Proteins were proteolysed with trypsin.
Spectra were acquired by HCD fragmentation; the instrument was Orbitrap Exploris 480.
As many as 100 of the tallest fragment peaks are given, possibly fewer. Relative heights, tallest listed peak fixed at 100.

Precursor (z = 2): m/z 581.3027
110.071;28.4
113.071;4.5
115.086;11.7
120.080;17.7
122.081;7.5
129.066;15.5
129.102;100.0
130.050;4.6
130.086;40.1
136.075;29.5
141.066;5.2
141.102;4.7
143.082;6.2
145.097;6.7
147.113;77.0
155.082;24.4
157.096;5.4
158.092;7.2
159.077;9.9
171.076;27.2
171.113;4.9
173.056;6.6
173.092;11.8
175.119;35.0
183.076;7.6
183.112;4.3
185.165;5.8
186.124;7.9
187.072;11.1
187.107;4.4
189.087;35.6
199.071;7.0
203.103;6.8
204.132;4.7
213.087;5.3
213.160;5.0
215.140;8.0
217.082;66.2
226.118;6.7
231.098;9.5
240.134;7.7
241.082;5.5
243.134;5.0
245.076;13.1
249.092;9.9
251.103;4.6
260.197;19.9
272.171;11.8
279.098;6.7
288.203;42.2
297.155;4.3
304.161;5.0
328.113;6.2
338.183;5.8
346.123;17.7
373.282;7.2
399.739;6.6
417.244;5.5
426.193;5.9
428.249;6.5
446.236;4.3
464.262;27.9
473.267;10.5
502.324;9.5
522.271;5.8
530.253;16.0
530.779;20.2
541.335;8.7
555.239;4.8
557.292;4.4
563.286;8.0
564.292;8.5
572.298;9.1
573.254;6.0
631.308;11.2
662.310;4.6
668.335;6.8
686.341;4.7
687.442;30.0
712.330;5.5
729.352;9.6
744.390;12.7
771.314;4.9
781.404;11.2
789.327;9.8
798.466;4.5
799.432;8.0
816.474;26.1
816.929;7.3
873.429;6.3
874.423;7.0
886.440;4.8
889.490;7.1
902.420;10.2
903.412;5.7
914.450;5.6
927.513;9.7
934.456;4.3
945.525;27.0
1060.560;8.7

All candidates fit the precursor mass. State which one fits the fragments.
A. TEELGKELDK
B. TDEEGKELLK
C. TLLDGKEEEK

Answer: B
Counting the matched b and y ions gives 5 for A, 14 for B and 5 for C.

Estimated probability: 0.99
Peak identities:
129.102 → y1-18
130.086 → y1-17
147.113 → y1
189.087 → a2
199.071 → b2-18
217.082 → b2
260.197 → y2
328.113 → b3-18
346.123 → b3
373.282 → y3
399.739 → y7-18^2
428.249 → internal GKEL
464.262 → y8-18^2
473.267 → y8^2
502.324 → y4
522.271 → y9-17^2
530.779 → y9^2
572.298 → prec-18^2
687.442 → y6
771.314 → b7-18
789.327 → b7
798.466 → y7-18
816.474 → y7
902.420 → b8
927.513 → y8-18
945.525 → y8
1060.560 → y9